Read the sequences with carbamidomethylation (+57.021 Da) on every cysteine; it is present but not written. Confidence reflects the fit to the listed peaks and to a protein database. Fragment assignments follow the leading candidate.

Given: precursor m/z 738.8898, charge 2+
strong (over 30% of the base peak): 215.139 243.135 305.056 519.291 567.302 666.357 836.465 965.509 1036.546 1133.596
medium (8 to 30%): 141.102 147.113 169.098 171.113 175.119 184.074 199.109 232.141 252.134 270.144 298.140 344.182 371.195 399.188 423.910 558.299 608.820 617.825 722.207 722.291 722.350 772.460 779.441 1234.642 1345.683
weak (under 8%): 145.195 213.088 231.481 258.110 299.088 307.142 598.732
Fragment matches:
  175.119 y1 +R
  232.141 y2 +G
  519.291 y5 +SSL
  666.357 y6 +F
  779.441 y7 +L
  836.465 y8 +G
  965.509 y9 +E
  1036.546 y10 +A
  1133.596 y11 +P
  567.302 y11++
  1234.642 y12 +T
  617.825 y12++
  243.135 b2 +LE
  344.182 b3 +T
  558.299 y11-H2O++
  608.820 y12-H2O++
  1345.683 y13-H2O
  215.139 a2
  141.102 PA-CO internal
  169.098 PA internal
  171.113 GL internal
  199.109 TP internal
  252.134 TPA-H2O internal
  258.110 AEG internal
  270.144 TPA internal
  298.140 PAE internal
  371.195 AEGL internal
  399.188 ETPA internal
Match: LETPAEGLFSSLGR
Assignment confidence: 0.99
Modifications: none
Chemical formula: C65H105N17O22
Explained intensity: 77%
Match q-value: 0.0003
Order not shown by the fragments: L1-E2, S10-L12

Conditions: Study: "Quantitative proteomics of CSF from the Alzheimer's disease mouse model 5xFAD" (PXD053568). Species sampled: Mus musculus. Recorded for this sample: material: cerebrospinal fluid. Digest: trypsin. Acquisition details: instrument Q Exactive HF, fragmentation HCD.